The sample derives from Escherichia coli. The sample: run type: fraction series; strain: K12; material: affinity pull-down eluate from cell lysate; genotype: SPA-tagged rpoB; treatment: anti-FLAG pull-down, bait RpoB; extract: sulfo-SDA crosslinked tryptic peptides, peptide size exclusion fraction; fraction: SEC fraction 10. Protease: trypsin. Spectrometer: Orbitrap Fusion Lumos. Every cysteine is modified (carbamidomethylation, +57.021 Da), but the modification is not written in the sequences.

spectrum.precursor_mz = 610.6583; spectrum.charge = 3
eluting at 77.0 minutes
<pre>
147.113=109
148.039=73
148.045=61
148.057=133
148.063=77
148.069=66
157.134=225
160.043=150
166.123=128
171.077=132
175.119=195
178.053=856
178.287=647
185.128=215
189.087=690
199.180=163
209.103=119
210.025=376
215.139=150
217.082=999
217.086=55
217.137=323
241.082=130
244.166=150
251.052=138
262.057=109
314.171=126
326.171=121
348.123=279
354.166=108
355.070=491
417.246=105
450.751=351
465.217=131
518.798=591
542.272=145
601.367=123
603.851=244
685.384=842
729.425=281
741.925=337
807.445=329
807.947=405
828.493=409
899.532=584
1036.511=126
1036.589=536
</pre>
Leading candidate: SEMIYGIHAVQALLER
Certainty: 99%
Alternatives: none found
Elemental formula: C81H132N22O24S
Protein match: 23S rRNA (guanosine-2'-O-)-methyltransferase RlmB (rlmB, P63179)
Protein positions: 2-17
Protein's organism: Escherichia coli
Order taken from the database: S1-E2, G6-I7, A12-L13, L14-E15
Annotation:
* 157.134 = int(AL-CO)
* 175.119 = y1
* 185.128 = int(AL)
* 189.087 = a2
* 209.103 = int(HA)
* 217.082 = b2
* 348.123 = b3
* 417.246 = y3
* 465.217 = int(MIYG)
* 518.798 = y9++
* 542.272 = b10-H2O++
* 601.367 = y5
* 603.851 = y11++
* 685.384 = y12++
* 729.425 = y6
* 741.925 = y13++
* 807.445 = y14++
* 807.947 = y14++ iso1
* 828.493 = y7
* 899.532 = y8
* 1036.589 = y9